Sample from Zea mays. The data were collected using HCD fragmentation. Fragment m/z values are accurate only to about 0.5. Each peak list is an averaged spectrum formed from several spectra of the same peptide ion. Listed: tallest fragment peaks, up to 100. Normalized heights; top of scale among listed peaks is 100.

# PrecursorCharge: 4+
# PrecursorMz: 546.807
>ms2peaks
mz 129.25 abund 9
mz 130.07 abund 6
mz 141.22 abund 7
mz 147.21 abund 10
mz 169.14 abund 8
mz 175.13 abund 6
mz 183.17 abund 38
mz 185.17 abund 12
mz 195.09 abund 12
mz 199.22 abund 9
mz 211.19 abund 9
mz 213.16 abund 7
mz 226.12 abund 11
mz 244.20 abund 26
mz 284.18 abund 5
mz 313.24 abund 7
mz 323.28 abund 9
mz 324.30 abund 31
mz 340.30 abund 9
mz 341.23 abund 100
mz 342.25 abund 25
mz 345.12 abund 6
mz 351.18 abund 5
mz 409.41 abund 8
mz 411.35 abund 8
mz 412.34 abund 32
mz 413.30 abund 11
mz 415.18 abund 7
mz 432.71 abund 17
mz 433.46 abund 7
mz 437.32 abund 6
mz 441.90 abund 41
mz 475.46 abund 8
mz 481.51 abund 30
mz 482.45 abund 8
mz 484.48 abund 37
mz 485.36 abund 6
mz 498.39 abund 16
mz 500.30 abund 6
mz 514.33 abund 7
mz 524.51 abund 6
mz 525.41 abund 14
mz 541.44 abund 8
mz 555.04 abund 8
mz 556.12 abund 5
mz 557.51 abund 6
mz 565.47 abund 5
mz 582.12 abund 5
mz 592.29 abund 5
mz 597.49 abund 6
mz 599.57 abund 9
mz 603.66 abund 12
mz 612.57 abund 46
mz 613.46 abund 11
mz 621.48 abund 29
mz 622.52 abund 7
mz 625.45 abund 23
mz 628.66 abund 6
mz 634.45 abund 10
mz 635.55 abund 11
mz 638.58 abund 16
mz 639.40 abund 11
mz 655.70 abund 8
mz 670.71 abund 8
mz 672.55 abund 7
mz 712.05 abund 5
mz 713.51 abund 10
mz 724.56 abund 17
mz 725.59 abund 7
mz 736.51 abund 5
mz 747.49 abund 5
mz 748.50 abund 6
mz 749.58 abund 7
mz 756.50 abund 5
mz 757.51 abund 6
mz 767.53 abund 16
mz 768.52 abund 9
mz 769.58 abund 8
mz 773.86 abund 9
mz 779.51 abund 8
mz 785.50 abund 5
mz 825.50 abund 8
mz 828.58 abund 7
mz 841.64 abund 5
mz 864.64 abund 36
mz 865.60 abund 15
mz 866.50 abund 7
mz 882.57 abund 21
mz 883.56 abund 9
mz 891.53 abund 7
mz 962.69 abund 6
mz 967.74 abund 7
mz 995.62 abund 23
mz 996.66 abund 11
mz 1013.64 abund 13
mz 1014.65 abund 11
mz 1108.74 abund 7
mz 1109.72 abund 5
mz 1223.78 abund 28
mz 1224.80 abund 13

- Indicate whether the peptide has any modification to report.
  None.

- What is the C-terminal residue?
  Residue: lysine (K).

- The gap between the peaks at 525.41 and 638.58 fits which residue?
  A gap of 113.17 fits leucine or isoleucine (L/I), residue mass 113.08.

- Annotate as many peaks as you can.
  y1-H2O at 129.25, y1 at 147.21, a2 at 183.17, b2 at 211.19, y2 at 244.20, b5²⁺ at 313.24, y3-H2O at 323.28, y3-NH3 at 324.30, y3 at 341.23, y4 at 412.34, b8²⁺ at 441.90, y9²⁺ at 481.51, b9²⁺ at 498.39, y5 at 525.41, b10²⁺ at 555.04, b11-H2O²⁺ at 603.66, b11²⁺ at 612.57, y6-NH3 at 621.48, y6-NH3 13C at 622.52, b5 at 625.45, y6 at 638.58, b6 at 724.56, b6 13C at 725.59, y7-H2O at 749.58, y7 at 767.53, y7 13C at 768.52, b14²⁺ at 773.86, b7 at 825.50, y8 at 864.64, y8 13C at 865.60, b8 at 882.57, b8 13C at 883.56, b9 at 995.62, b9 13C at 996.66, b10 at 1108.74, b10 13C at 1109.72, b11 at 1223.78, b11 13C at 1224.80

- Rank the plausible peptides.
  PIYNHVTGLLDPPELIAPPK
Certainty: 99%

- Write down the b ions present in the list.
  b2, b5, b6, b7, b8, b9, b10, b11 and b14.

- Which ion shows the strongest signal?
  The peak at m/z 341.23 is assigned to y3, which represents the last 3 residues (PPK), charge 1+.

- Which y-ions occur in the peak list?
  y1, y2, y3, y4, y5, y6, y7, y8 and y9.

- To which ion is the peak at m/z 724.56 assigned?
  m/z 724.56 is assigned as b6, that is, the first 6 residues (PIYNHV), charge 1+.